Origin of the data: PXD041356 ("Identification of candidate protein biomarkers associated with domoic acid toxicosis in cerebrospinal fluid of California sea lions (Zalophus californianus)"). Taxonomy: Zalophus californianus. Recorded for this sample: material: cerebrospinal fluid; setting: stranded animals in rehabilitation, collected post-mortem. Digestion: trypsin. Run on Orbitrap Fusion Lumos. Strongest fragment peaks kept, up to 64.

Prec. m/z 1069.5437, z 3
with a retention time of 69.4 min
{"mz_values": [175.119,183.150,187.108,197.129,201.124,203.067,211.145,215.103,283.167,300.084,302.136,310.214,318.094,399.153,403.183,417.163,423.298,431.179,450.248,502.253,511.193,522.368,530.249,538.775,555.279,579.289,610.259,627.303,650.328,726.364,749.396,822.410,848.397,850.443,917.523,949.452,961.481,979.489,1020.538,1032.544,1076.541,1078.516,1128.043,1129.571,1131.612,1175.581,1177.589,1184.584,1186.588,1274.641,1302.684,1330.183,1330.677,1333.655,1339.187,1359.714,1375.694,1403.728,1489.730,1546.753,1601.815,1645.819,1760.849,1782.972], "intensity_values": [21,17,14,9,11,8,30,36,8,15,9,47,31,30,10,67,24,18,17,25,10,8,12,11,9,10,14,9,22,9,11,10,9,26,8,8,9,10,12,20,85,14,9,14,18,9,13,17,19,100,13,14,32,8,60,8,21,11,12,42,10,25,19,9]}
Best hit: VDSDIPLVLVSGNHDVGNTPTPETVAEFQR
Posterior probability: 99%
Mods: none
Elemental formula: C139H220N38O49
Cleavages seen: 24 of 29
Protein: Serine/threonine-protein phosphatase CPPED1 (CPPED1, A0A6J2ESZ4)
Observed mass: 3205.609 Da
What each peak is:
175.119: y1
450.248: y3
579.289: y4
650.328: y5
749.396: y6
850.443: y7
979.489: y8
1076.541: y9
538.775: y9²⁺
1177.589: y10
1274.641: y11
1375.694: y12
1489.730: y13
1546.753: y14
1645.819: y15
1760.849: y16
949.452: y17²⁺
1078.516: y20²⁺
1128.043: y21²⁺
1184.584: y22²⁺
1339.187: y25²⁺
215.103: b2
302.136: b3
417.163: b4
530.249: b5
627.303: b6
961.481: y8-H2O
1175.581: y22-H2O²⁺
1330.183: y25-H2O²⁺
1330.677: y25-NH3²⁺
399.153: b4-H2O
187.108: a2
502.253: a5
183.150: int. IP-CO
201.124: int. TV
203.067: int. DS
211.145: int. IP
300.084: int. DSD-H2O
310.214: int. PLV
318.094: int. DSD
423.298: int. IPLV
431.179: int. DSDI
522.368: int. PLVLV